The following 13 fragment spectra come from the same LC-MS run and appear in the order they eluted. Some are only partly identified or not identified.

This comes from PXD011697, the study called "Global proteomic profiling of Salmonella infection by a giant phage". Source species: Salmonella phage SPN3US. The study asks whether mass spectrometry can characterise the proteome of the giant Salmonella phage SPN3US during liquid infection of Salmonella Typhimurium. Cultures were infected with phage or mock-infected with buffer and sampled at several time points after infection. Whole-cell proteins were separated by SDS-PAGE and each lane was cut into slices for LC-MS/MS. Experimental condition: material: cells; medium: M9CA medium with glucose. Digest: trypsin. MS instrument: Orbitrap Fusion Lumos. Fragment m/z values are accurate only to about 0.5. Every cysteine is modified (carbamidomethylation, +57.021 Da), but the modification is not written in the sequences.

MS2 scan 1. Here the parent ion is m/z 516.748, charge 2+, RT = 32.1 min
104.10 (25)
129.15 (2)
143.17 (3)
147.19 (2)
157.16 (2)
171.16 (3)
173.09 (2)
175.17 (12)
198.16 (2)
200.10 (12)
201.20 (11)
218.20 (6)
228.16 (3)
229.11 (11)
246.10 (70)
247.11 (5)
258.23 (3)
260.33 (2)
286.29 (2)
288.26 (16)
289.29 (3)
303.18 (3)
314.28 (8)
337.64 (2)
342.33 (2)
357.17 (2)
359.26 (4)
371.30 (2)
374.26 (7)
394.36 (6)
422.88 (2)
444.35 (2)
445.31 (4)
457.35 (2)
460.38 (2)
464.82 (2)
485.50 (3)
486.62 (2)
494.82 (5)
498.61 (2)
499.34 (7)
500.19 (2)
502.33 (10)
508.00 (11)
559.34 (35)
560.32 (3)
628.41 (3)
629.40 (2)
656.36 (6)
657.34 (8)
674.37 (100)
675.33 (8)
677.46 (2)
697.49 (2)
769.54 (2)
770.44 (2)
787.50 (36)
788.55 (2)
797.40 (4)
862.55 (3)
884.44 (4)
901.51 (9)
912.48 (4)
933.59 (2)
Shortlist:
1. MNIN[+0.9840]GGAAQR | 0.99
Ions assigned: y7 (674.37), b2 (246.10), y8 (787.50), y6 (559.34), y1 (175.17), p-H2O^2 (508.00), b2-NH3 (229.11), y5 (502.33), y9 (901.51), y7 13C (675.33), y7-NH3 (657.34), y3 (374.26), y8^2 (394.36), y7-H2O (656.36), a2 (218.20), y4 (445.31), b3 (359.26), y9-NH3 (884.44), b2-H2O (228.16), y2 (303.18), y2-NH3 (286.29), y8 13C (788.55), b3-NH3 (342.33), y3-NH3 (357.17), y1-H2O (157.16)

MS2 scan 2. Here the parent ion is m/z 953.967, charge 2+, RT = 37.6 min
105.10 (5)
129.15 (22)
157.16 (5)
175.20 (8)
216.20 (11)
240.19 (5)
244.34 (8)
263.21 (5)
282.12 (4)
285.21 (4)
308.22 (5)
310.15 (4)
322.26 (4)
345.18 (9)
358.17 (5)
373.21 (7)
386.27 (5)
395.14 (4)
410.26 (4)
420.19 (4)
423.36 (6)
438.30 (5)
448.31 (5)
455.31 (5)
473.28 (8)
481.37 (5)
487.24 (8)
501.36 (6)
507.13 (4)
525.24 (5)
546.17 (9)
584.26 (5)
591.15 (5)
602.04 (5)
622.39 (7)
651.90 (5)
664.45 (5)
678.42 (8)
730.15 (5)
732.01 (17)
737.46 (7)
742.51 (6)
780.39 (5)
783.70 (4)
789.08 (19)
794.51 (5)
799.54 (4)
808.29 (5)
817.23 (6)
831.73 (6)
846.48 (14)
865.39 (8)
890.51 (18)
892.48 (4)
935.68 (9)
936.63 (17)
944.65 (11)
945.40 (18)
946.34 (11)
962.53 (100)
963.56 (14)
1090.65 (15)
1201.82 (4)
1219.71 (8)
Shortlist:
1. SQNN[+0.9840]DKEKPAGSQSLFR | 0.45
2. SQN[+0.9840]NDKEKPAGSQSLFR | 0.45
Ions assigned, taking the likeliest candidate: y9 (962.53), y13^2 (732.01), y10 (1090.65), y9 13C (963.56), y15^2 (846.48), b2 (216.20), y10^2 (546.17), y11 (1219.71), y1 (175.20), y6 (737.46), y7 (794.51), y1-H2O (157.16), y2 (322.26)

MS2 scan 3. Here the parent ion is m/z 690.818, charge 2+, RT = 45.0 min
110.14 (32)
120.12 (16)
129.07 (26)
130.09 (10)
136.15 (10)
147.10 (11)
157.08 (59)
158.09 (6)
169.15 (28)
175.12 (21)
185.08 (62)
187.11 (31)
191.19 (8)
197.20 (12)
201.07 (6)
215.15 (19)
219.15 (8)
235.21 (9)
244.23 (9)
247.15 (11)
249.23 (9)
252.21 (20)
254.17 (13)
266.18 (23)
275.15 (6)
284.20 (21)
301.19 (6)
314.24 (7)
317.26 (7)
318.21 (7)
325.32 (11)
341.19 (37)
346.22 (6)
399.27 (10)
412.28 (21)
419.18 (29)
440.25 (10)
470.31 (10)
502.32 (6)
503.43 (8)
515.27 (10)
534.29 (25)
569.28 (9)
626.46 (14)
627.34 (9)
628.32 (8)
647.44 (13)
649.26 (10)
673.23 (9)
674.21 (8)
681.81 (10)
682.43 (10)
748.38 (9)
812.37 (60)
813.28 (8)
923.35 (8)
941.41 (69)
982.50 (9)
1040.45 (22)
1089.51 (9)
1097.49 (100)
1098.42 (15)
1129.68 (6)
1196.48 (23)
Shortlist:
1. SPVGVEYDDTE[+14.0157]R | 0.90
Ions assigned: y9 (1097.49), y7 (941.41), b2 (185.08), y6 (812.37), a2 (157.08), b4 (341.19), y3 (419.18), y4 (534.29), y10 (1196.48), b3-H2O (266.18), y8 (1040.45), a5 (412.28), b3 (284.20), y1 (175.12), y9 13C (1098.42), y11^2 (647.44), y5 (649.26), Imm-Y (136.15), b5 (440.25), p-H2O^2 (681.81), b6 (569.28), y6 13C (813.28), y7-H2O (923.35), y2 (318.21), y2-NH3 (301.19)

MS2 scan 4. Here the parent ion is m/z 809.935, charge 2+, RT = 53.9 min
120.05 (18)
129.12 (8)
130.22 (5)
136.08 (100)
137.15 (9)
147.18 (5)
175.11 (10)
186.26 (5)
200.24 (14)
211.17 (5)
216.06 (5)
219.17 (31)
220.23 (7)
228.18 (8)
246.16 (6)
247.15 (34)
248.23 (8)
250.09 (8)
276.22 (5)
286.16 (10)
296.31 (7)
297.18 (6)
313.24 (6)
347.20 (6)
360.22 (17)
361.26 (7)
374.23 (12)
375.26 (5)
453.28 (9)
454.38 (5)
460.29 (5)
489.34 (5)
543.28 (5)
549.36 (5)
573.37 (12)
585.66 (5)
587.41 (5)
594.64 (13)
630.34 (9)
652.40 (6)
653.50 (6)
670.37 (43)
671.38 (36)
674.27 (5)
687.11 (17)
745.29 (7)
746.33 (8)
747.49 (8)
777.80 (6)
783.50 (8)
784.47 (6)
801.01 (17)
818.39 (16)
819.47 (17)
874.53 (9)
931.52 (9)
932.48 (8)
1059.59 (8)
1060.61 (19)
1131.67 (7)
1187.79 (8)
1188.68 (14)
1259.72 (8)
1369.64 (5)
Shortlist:
1. FVLAGAQ[+0.9840]LAEEDKAR | 0.55
2. FVLAGAQLAEEDKAR via the M+1 peak | 0.35
Either deamidation, or the instrument picked a heavier isotope.
Ions assigned, taking the likeliest candidate: b7-H2O (670.37), b2 (247.15), a2 (219.17), y9 (1060.61), b3 (360.22), y13^2 (687.11), p-H2O^2 (801.01), y7 (818.39), y11 (1188.68), y3 (374.23), y1 (175.11), y8 (931.52), y12^2 (630.34), y12 (1259.72), y2-H2O (228.18), b8-H2O (783.50), y10 (1131.67), y2 (246.16), y4 (489.34), a5 (460.29)

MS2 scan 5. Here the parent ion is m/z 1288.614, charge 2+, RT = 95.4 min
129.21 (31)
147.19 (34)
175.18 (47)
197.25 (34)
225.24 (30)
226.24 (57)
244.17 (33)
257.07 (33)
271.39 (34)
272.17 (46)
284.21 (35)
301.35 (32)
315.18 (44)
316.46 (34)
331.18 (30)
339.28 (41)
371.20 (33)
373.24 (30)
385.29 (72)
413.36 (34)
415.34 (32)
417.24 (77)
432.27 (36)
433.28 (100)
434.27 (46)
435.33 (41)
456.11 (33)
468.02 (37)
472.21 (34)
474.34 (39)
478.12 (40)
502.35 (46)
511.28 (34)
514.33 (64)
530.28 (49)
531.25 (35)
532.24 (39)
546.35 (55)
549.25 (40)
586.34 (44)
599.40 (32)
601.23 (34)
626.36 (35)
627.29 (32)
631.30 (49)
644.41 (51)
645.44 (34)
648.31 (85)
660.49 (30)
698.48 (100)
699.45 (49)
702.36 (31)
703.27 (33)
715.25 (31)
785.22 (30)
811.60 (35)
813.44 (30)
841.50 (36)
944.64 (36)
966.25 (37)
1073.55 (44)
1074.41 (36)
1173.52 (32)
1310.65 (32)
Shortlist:
1. FSNEAVADDAVFHVEMDALEIPR via the M+1 peak | 0.99
Ions assigned: y6 (698.48), b6 (648.31), y3 (385.29), y4 (514.33), y6 13C (699.45), b6-NH3 (631.30), y1 (175.18), y2 (272.17), y9 (1073.55), b4 (478.12), b5 (549.25), b5-NH3 (532.24), y8 (944.64), y9 13C (1074.41), b7-NH3 or b13^2 (702.36), y7 (813.44), b3-H2O (331.18)

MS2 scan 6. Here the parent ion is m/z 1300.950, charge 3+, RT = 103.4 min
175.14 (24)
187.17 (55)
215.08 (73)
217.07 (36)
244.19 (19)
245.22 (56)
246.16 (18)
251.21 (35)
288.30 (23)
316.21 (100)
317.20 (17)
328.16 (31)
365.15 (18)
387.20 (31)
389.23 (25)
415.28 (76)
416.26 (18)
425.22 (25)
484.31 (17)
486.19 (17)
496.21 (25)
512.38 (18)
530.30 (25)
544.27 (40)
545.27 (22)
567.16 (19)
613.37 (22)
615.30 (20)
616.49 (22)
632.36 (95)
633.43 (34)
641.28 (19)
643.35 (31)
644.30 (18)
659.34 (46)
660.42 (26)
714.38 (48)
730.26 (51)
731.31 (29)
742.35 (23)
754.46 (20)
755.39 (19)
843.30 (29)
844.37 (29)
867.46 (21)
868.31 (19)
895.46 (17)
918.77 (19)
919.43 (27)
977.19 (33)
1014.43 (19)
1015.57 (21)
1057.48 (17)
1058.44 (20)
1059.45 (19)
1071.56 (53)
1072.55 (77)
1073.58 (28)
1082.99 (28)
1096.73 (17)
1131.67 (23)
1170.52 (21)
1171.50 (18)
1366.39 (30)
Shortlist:
1. DVLPFAVEDAIPGNPSNPDDQEVIRDYWDNETRI via the M+1 peak | 0.50
2. DVLPFAVEDAIPGNPSNPDDQEVIRDYWDN[+0.9840]ETRI | 0.20
3. DVLPFAVEDAIPGNPSNPDDQ[+0.9840]EVIRDYWDNETRI | 0.15
Either deamidation, or the instrument picked a heavier isotope.
Ions assigned, taking the likeliest candidate: y5 (632.36), b2 (215.08), a2 (187.17), y5 13C (633.43), b3 (328.16), b6 (643.35), y17^2 (1082.99), y3 (389.23), b4 (425.22), y2 (288.30), b7 (742.35), b11 (1170.52), y5-NH3 or a6 (615.30), b11 13C (1171.50), b21^2 or y8 (1096.73), b10 (1057.48)

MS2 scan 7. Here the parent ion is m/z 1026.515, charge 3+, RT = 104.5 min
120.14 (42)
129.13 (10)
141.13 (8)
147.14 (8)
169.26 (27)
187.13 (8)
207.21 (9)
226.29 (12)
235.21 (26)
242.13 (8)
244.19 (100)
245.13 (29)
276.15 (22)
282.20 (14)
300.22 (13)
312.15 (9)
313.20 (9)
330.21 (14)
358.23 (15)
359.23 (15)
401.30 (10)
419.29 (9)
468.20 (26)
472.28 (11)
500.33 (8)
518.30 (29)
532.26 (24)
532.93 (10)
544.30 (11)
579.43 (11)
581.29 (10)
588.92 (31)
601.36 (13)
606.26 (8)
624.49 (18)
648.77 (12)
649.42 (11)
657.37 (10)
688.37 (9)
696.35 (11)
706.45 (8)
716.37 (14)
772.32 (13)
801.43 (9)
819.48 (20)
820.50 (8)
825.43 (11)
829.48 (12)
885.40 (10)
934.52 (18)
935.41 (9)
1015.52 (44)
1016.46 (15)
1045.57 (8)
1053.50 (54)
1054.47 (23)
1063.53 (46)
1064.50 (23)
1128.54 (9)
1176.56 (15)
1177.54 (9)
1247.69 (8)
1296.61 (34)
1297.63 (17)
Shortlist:
1. HPLAVSTLDELAN[+0.9840]GSFQPAIGEIDELDPK | 0.75
2. HPLAVSTLDELANGSFQ[+0.9840]PAIGEIDELDPK | 0.10
Localization is not certain.
Ions assigned, taking the likeliest candidate: y2 (244.19), b10 (1063.53), y9 (1015.52), Imm-F (120.14), y12 (1296.61), b11^2 (588.92), b5 (518.30), b2 (235.21), b10^2 (532.26), b10 13C (1064.50), b8 (819.48), b12^2 (624.49), b9 (934.52), y12 13C (1297.63), y3 (359.23), y9 13C (1016.46), b11 (1176.56), b3-H2O (330.21), y6 (716.37), y5 (601.36), y7 (829.48), y4 (472.28), y1-H2O (129.13), b4-H2O or b8-H2O^2 (401.30), a2 (207.21), b7-H2O (688.37), b8-H2O (801.43), b9 13C (935.41), b11 13C (1177.54), b4 (419.29), y10 (1128.54), b7 (706.45), b12 (1247.69), b8 13C (820.50), b5-H2O (500.33), y1 (147.14), b10-H2O (1045.57)

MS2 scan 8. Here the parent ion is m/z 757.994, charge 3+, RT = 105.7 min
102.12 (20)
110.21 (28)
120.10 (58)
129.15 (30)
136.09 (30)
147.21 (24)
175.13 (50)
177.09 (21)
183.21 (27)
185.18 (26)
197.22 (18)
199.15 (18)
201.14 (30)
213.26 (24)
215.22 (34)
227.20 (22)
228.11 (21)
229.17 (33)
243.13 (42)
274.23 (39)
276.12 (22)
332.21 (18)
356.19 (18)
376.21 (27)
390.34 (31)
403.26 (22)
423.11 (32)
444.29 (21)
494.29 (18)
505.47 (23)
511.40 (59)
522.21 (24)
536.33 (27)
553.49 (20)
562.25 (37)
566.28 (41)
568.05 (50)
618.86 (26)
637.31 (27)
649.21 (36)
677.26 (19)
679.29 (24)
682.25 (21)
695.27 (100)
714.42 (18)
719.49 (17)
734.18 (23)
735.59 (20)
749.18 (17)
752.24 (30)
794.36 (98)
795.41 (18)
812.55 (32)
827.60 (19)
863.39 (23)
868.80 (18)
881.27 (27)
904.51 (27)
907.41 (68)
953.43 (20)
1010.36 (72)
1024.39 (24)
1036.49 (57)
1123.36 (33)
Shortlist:
1. CDM[+15.9949]VDDEELLELVEM[+31.9898]EVR | 0.90
Ions assigned: y5 (695.27), y6 (794.36), b8 (1010.36), y7 (907.41), y8 (1036.49), y1 (175.13), y4 (566.28), y2 (274.23), b9^2 (562.25), b9 (1123.36), b3 (423.11), b6 (752.24), b7 (881.27), b5 (637.31), b10^2 (618.86), b4 (522.21), b6-H2O (734.18), b2 (276.12), y3 (403.26), y5-H2O (677.26), y6 13C (795.41)

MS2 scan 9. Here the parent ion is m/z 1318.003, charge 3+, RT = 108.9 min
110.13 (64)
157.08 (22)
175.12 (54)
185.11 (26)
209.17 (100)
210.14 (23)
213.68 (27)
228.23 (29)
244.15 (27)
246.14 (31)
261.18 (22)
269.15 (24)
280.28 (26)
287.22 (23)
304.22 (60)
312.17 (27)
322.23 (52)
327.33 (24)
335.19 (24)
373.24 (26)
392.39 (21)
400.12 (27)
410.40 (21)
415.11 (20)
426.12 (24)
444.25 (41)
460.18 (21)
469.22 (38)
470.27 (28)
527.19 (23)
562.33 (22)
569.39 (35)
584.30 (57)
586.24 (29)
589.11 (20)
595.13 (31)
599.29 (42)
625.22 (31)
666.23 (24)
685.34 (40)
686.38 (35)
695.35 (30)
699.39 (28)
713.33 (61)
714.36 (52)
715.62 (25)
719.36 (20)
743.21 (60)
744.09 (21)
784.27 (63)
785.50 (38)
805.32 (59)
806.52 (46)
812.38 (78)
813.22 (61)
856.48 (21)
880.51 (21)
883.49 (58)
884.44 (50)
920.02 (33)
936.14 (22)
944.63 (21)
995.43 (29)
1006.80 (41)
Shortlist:
1. HALFDEVAPASIGPLSAFDVLISDRPLPTDYAVHCR via the M+2 peak | 0.90
Ions assigned: b2 (209.17), b7 (812.38), Imm-H (110.13), b6 (713.33), b3-H2O (304.22), y6 (805.32), b8 (883.49), b5 (584.30), y1 (175.12), b3 (322.23), b4 (469.22), b6-H2O (695.35), y2 (335.19), y1-H2O (157.08)

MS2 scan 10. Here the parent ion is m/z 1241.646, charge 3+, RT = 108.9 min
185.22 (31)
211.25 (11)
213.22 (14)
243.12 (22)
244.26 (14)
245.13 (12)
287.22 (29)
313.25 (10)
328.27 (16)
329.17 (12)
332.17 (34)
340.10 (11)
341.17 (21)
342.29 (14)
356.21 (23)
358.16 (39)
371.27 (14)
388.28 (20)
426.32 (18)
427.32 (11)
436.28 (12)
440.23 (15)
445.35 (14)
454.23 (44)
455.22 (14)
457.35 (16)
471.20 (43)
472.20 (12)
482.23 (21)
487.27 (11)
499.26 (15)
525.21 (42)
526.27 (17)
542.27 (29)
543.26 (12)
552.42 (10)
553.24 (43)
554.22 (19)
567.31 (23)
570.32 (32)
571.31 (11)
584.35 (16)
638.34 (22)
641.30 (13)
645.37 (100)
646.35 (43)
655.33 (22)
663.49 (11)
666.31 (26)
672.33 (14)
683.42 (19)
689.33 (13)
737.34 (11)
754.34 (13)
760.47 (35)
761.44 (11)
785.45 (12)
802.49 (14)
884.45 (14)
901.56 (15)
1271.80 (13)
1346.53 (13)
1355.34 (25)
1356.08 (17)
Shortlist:
1. LVDNGAIAFIPAPFLHAVRDELVCSQEN[+0.9840]GTVQIK | 0.85
Ions assigned: y6 (645.37), y6 13C (646.35), b6-NH3 or y10^2 (553.24), y7 (760.47), b6 (570.32), a2 (185.22), a6 (542.27), y24^2 (1355.34), b5-NH3 (482.23), y3 (388.28), b7 (683.42), b3 (328.27), b5 (499.26), b9 (901.56), y8^2 (445.35), y3-NH3 (371.27), b2 (213.22), b9-NH3 (884.45), b8 (754.34), b6 13C (571.31), y7 13C (761.44), y4 (487.27)

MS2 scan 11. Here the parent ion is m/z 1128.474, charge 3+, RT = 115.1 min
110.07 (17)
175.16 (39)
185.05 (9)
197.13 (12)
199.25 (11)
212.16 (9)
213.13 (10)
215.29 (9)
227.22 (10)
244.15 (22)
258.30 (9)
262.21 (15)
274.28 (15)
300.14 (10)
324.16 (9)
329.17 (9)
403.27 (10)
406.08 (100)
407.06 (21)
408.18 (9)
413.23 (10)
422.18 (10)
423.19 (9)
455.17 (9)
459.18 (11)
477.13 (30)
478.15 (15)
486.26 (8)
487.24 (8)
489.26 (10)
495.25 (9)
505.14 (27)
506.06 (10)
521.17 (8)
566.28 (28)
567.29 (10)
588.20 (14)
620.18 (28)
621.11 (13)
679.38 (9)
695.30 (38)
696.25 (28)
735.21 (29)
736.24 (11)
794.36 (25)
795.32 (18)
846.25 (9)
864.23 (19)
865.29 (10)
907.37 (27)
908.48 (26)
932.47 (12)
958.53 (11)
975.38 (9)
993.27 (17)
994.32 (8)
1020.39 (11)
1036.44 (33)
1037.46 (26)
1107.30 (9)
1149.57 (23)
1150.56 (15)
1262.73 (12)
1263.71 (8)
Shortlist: no reliable match

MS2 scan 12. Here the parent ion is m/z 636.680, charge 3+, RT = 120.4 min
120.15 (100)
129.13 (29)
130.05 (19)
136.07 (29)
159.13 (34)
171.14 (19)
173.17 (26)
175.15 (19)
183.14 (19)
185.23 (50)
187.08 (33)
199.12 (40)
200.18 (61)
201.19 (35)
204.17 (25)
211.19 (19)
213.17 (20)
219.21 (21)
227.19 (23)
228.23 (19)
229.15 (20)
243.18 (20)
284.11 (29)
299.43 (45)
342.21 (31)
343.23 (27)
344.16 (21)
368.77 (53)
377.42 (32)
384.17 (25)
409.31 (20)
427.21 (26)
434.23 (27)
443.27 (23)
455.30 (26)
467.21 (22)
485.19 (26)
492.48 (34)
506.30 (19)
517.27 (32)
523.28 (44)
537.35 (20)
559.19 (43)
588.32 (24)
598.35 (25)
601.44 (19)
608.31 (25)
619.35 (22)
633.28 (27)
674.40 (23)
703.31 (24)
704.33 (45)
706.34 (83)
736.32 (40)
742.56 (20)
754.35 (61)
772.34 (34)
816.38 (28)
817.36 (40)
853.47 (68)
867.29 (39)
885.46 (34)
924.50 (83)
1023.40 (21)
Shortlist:
1. PSAQTLSSLVAFFNQLGK | 0.99
Ions assigned: Imm-F (120.15), y8 (924.50), y6 (706.34), y7 (853.47), b8-H2O (754.35), b2 (185.23), y5 (559.19), y3^2 (159.13), b8 (772.34), b9 (885.46), y1-H2O (129.13), b9-H2O^2 (434.23), y4-H2O or y7^2 (427.21), b5 (485.19), y2 (204.17), b6 (598.35), b4 (384.17), b9^2 (443.27), b5-H2O (467.21)

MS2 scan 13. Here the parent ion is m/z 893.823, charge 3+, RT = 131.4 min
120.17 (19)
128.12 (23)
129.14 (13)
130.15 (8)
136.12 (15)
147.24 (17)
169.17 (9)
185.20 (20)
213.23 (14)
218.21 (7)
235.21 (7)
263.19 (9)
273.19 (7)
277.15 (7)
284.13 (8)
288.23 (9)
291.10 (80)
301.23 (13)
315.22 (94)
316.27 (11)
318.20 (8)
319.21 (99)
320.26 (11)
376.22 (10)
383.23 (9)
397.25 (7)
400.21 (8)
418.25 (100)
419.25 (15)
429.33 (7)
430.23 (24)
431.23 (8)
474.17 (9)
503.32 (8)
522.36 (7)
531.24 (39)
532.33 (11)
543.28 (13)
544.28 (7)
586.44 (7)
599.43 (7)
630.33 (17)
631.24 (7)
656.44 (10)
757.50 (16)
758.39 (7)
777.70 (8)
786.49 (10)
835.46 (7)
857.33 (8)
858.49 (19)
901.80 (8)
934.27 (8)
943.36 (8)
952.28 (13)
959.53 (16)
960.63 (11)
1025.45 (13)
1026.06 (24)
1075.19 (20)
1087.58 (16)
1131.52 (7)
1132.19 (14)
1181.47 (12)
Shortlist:
1. [+42.0106]-LYVLVFTTEKDLQQTTTLLDPAK | 0.85
Ions assigned: b3 (418.25), b2 (319.21), y3 (315.22), a2 (291.10), b4 (531.24), y4 (430.23), a1 (128.12), y19^2 (1075.19), y8 (858.49), Imm-F (120.17), b5 (630.33), y1 (147.24), y9 (959.53), y7 (757.50), y10 (1087.58), b3 13C (419.25), Imm-Y (136.12), y18^2 (1025.45), y17^2 (952.28), b2-H2O (301.23), y5 (543.28), y21^2 (1181.47), b4 13C (532.33), y9 13C (960.63), y14^2 (786.49), y6 (656.44), y16^2 (901.80), b3-H2O (400.21), a4 (503.32), y4 13C (431.23), y11-H2O^2 (599.43), y7 13C (758.39), b5 13C (631.24), y20^2 (1131.52), y2 (218.21)